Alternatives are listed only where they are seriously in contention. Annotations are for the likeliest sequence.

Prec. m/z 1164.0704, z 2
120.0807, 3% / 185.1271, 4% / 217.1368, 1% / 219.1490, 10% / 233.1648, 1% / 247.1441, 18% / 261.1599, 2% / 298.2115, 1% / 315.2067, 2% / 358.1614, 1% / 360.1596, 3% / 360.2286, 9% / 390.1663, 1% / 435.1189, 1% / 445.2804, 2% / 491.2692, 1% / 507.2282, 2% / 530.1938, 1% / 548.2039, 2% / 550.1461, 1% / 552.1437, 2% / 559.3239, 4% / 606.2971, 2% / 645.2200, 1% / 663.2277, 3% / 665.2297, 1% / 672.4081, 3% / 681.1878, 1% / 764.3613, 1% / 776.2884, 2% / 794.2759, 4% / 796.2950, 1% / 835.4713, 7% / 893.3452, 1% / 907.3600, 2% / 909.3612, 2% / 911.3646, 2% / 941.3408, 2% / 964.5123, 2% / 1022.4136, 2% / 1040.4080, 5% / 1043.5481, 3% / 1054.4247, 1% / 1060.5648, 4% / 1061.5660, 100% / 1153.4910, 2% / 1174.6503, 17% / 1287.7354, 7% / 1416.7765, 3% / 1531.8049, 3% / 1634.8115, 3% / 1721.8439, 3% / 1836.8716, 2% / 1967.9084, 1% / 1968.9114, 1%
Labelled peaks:
mz,ion
185.1271,y1 +R(+10)
298.2115,y2 +I
445.2804,y3 +F
559.3239,y4 +N
672.4081,y5 +L
835.4713,y6 +Y
964.5123,y7 +E
1061.5660,y8 +P
1174.6503,y9 +I
1287.7354,y10 +L
1416.7765,y11 +E
1531.8049,y12 +D
1634.8115,y13 +C
1721.8439,y14 +S
1836.8716,y15 +D
1967.9084,y16 +M
247.1441,b2 +VF
360.2286,b3 +I
491.2692,b4 +M
606.2971,b5 +D
911.3646,b8 +SCD
1040.4080,b9 +E
1153.4910,b10 +L
1043.5481,y8-H2O
893.3452,b8-H2O
219.1490,a2
233.1648,int. FI-CO
261.1599,int. FI
358.1614,int. DEL
360.1596,int. IMD
390.1663,int. PEY
435.1189,int. SCDE
507.2282,int. FIMD
764.3613,int. PEYLNF
120.0807,Imm-F
1968.9114,y16 13C
Candidate: VFIMDSCDELIPEYLNFIR(+10)
Reliability: 99%
Formula: C100[13C]6H161N19[15N]4O31S2 | Monoisotopic mass: 2326.1253 Da | Precursor mass error: +0.4 ppm | Backbone bonds with an ion: 17 of 18 | Neutral mass: 2326.126 Da

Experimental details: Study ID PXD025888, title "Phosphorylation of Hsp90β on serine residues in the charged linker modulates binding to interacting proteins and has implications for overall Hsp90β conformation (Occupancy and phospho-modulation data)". Sample species: Homo sapiens. The measurements were made on Orbitrap Fusion.